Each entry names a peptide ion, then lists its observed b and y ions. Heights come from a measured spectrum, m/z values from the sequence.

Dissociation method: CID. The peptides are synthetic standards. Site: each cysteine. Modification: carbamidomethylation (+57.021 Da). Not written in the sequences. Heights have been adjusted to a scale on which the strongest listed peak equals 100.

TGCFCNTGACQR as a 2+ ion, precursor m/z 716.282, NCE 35
productMz=591.267; ab=100; ann=y5
productMz=966.388; ab=73; ann=y8
productMz=463.208; ab=63; ann=y3
productMz=806.357; ab=63; ann=y7
productMz=637.247; ab=55; ann=y10^2+
productMz=1113.456; ab=53; ann=y9
productMz=692.314; ab=52; ann=y6
productMz=534.245; ab=27; ann=y4
productMz=319.107; ab=18; ann=b3
productMz=841.297; ab=13; ann=b7
productMz=303.178; ab=12; ann=y2
productMz=626.206; ab=12; ann=b5
productMz=665.758; ab=11; ann=y11^2+
productMz=969.355; ab=11; ann=b9
productMz=740.249; ab=10; ann=b6
productMz=466.175; ab=9; ann=b4
productMz=1257.445; ab=8; ann=b11
productMz=557.232; ab=6; ann=y9^2+
productMz=1129.386; ab=5; ann=b10
productMz=483.698; ab=4; ann=y8^2+
productMz=898.318; ab=3; ann=b8
productMz=1273.487; ab=1; ann=y10

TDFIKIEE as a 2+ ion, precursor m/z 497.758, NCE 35
productMz=778.435; ab=100; ann=y6
productMz=217.082; ab=43; ann=b2
productMz=631.366; ab=37; ann=y5
productMz=518.282; ab=33; ann=y4
productMz=847.456; ab=24; ann=b7
productMz=364.150; ab=22; ann=b3
productMz=477.234; ab=15; ann=b4
productMz=390.187; ab=10; ann=y3
productMz=718.413; ab=7; ann=b6
productMz=259.645; ab=6; ann=y4^2+
productMz=148.060; ab=5; ann=y1
productMz=424.232; ab=5; ann=b7^2+
productMz=277.103; ab=4; ann=y2
productMz=893.461; ab=3; ann=y7
productMz=605.329; ab=2; ann=b5

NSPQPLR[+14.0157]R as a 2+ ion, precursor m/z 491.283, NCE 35
productMz=390.746; ab=100; ann=y6^2+
productMz=434.262; ab=29; ann=y7^2+
productMz=807.447; ab=25; ann=b7
productMz=175.119; ab=21; ann=y1
productMz=555.373; ab=20; ann=y4
productMz=278.190; ab=8; ann=y4^2+
productMz=524.246; ab=8; ann=b5
productMz=427.194; ab=6; ann=b4
productMz=202.082; ab=5; ann=b2
productMz=458.320; ab=5; ann=y3
productMz=780.484; ab=5; ann=y6
productMz=345.236; ab=4; ann=y2
productMz=299.135; ab=3; ann=b3
productMz=404.227; ab=2; ann=b7^2+
productMz=637.330; ab=2; ann=b6
productMz=683.431; ab=2; ann=y5
productMz=342.219; ab=1; ann=y5^2+

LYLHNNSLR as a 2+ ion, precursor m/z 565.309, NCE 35
productMz=427.236; ab=100; ann=y7^2+
productMz=740.380; ab=75; ann=y6
productMz=603.321; ab=68; ann=y5
productMz=370.694; ab=56; ann=y6^2+
productMz=853.464; ab=48; ann=y7
productMz=508.767; ab=41; ann=y8^2+
productMz=277.155; ab=34; ann=b2
productMz=527.298; ab=19; ann=b4
productMz=489.278; ab=16; ann=y4
productMz=375.235; ab=8; ann=y3
productMz=955.500; ab=7; ann=b8
productMz=641.341; ab=6; ann=b5
productMz=755.383; ab=6; ann=b6
productMz=175.119; ab=5; ann=y1
productMz=390.239; ab=5; ann=b3
productMz=288.203; ab=3; ann=y2
productMz=842.416; ab=3; ann=b7
productMz=478.253; ab=2; ann=b8^2+
productMz=1016.527; ab=2; ann=y8
productMz=421.711; ab=1; ann=b7^2+

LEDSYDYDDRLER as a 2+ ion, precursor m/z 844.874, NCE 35
productMz=666.297; ab=100; ann=y10^2+
productMz=573.347; ab=41; ann=y4
productMz=723.283; ab=38; ann=b6
productMz=483.736; ab=27; ann=y7^2+
productMz=688.374; ab=27; ann=y5
productMz=966.464; ab=20; ann=y7
productMz=1514.628; ab=17; ann=b12
productMz=417.246; ab=15; ann=y3
productMz=1116.400; ab=11; ann=b9
productMz=622.781; ab=7; ann=y9^2+
productMz=803.401; ab=7; ann=y6
productMz=1001.373; ab=7; ann=b8
productMz=788.332; ab=6; ann=y12^2+
productMz=358.161; ab=5; ann=b3
productMz=541.249; ab=4; ann=y8^2+
productMz=886.346; ab=4; ann=b7
productMz=243.134; ab=3; ann=b2
productMz=445.193; ab=3; ann=b4
productMz=608.256; ab=3; ann=b5
productMz=1081.491; ab=3; ann=y8
productMz=1272.501; ab=3; ann=b10
productMz=304.162; ab=2; ann=y2
productMz=636.754; ab=2; ann=b10^2+
productMz=693.296; ab=2; ann=b11^2+
productMz=1244.554; ab=1; ann=y9

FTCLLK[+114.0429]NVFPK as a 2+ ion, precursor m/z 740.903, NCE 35
productMz=1237.640; ab=100; ann=b9
productMz=616.845; ab=97; ann=y9^2+
productMz=846.483; ab=96; ann=y6
productMz=391.234; ab=83; ann=y3
productMz=604.345; ab=74; ann=y5
productMz=1090.571; ab=60; ann=b8
productMz=959.567; ab=57; ann=y7
productMz=244.166; ab=52; ann=y2
productMz=877.460; ab=41; ann=b6
productMz=1072.651; ab=32; ann=y8
productMz=635.322; ab=23; ann=b5
productMz=667.368; ab=16; ann=y10^2+
productMz=522.238; ab=15; ann=b4
productMz=409.154; ab=14; ann=b3
productMz=667.850; ab=11; ann=b10^2+
productMz=490.302; ab=10; ann=y4
productMz=1232.682; ab=10; ann=y9
productMz=991.503; ab=7; ann=b7
productMz=619.324; ab=6; ann=b9^2+
productMz=480.287; ab=5; ann=y7^2+
productMz=249.123; ab=3; ann=b2
productMz=1334.693; ab=3; ann=b10
productMz=536.829; ab=2; ann=y8^2+
productMz=1333.730; ab=2; ann=y10
productMz=423.745; ab=1; ann=y6^2+
productMz=439.234; ab=1; ann=b6^2+
productMz=496.255; ab=1; ann=b7^2+

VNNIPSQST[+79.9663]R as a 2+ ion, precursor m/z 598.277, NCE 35
productMz=755.308; ab=100; ann=y6
productMz=441.246; ab=31; ann=b4
productMz=328.162; ab=16; ann=b3
productMz=548.743; ab=11; ann=y9^2+
productMz=214.119; ab=8; ann=b2
productMz=571.224; ab=4; ann=y4
productMz=658.256; ab=4; ann=y5
productMz=868.392; ab=4; ann=y7
productMz=982.435; ab=4; ann=y8
productMz=329.631; ab=2; ann=y5^2+
productMz=443.165; ab=2; ann=y3
productMz=356.133; ab=1; ann=y2
productMz=491.721; ab=1; ann=y8^2+
productMz=753.389; ab=1; ann=b7

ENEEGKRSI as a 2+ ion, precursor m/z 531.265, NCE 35
productMz=465.717; ab=100; ann=b8^2+
productMz=466.743; ab=78; ann=y8^2+
productMz=560.352; ab=62; ann=y5
productMz=689.394; ab=38; ann=y6
productMz=375.235; ab=36; ann=y3
productMz=818.437; ab=19; ann=y7
productMz=409.722; ab=16; ann=y7^2+
productMz=345.201; ab=12; ann=y6^2+
productMz=422.201; ab=12; ann=b7^2+
productMz=503.330; ab=8; ann=y4
productMz=244.093; ab=7; ann=b2
productMz=373.135; ab=7; ann=b3
productMz=219.134; ab=6; ann=y2
productMz=502.178; ab=4; ann=b4
productMz=930.428; ab=3; ann=b8
productMz=344.151; ab=2; ann=b6^2+
productMz=559.199; ab=2; ann=b5
productMz=687.294; ab=2; ann=b6
productMz=843.396; ab=2; ann=b7